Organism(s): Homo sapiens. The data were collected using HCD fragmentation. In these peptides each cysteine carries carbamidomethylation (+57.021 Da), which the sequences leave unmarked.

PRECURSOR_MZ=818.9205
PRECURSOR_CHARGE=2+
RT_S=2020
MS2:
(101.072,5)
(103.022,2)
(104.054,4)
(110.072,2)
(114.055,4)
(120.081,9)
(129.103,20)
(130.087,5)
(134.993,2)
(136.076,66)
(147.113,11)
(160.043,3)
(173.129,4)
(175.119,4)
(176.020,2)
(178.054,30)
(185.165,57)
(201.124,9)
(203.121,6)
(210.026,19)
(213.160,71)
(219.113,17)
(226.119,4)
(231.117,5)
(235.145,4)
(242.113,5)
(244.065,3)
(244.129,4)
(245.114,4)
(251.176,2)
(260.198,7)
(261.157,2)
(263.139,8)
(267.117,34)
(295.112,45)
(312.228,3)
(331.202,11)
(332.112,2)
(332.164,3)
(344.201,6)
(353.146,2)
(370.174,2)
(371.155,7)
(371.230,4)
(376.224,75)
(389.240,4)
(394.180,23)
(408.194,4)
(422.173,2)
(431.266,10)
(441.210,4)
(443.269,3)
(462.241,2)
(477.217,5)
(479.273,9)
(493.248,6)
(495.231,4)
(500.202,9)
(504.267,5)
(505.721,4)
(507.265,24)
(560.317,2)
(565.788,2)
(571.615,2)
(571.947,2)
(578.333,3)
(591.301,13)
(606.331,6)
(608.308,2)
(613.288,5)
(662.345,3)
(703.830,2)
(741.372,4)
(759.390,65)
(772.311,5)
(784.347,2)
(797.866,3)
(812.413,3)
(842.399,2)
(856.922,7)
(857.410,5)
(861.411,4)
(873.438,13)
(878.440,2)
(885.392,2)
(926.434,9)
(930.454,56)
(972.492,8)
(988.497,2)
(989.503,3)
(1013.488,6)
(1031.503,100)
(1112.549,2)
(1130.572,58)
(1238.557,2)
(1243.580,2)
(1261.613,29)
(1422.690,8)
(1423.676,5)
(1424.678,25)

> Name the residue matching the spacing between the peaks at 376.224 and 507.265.
Observed 131.041, residue mass 131.040, matched to methionine (M).

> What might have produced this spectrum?
LVYMVTGNPASDEIK (confident, 99%)

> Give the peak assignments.
y1 at 147.11, y2 at 260.20, y3 at 389.24, y4 at 504.27, y5 at 591.30, y7 at 759.39, y8 at 873.44, y9 at 930.45, y10 at 1031.50, y11 at 1130.57, y11^2 at 565.79, y12 at 1261.61, y13 at 1424.68, b2 at 213.16, b3 at 376.22, b4 at 507.27, b5 at 606.33, b8 at 878.44, y1-H2O at 129.10, y1-NH3 at 130.09, y3-H2O at 371.23, y10-H2O at 1013.49, y13-H2O^2 at 703.83, a2 at 185.17, a4 at 479.27, int VT-CO at 173.13, int VT at 201.12, int MV-CO at 203.12, int MV at 231.12, int VY-CO at 235.15, int VY at 263.14, int YM-CO at 267.12, int YM at 295.11, int SDE at 332.11, int MVT at 332.16, int TGNP at 370.17, int PASD at 371.16, int VYM at 394.18, int VYMV at 493.25, int YMVT at 495.23, int PASDE at 500.20, int PASDEI at 613.29, imm M at 104.05, imm Y at 136.08